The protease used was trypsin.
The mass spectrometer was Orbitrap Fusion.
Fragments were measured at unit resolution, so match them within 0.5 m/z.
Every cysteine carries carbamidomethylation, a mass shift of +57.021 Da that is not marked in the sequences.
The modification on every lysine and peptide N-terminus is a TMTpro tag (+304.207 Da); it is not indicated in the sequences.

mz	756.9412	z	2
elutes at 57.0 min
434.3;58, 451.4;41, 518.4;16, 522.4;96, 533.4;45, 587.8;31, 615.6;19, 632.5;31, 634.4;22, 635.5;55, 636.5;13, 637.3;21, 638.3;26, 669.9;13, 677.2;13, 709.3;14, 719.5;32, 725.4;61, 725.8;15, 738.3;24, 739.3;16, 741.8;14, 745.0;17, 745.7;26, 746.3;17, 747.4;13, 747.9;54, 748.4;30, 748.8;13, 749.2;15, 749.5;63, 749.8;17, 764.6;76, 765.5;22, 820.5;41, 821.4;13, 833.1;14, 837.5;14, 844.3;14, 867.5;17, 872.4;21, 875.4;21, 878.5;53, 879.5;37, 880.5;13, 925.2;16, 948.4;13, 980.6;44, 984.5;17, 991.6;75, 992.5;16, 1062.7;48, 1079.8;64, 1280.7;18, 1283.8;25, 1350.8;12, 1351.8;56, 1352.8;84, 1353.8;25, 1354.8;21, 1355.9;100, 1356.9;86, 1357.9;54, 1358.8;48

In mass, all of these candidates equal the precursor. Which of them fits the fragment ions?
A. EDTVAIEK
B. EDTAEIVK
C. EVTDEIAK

C, peptide EVTDEIAK.

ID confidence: confident, 99%
Annotation: y2 = 522.4, y4 = 764.6, b6 = 991.6, y7 = 1079.8, b4 = 749.5, b1 = 434.3, y3 = 635.5, precursor-18(2+) = 747.9, b5 = 878.5, b7 = 1062.7, b2 = 533.4, y6 = 980.6, y1 = 451.4, y5 = 879.5, y4+i = 765.5, b3 = 634.4, b6+i = 992.5, y3+i = 636.5, y5+i = 880.5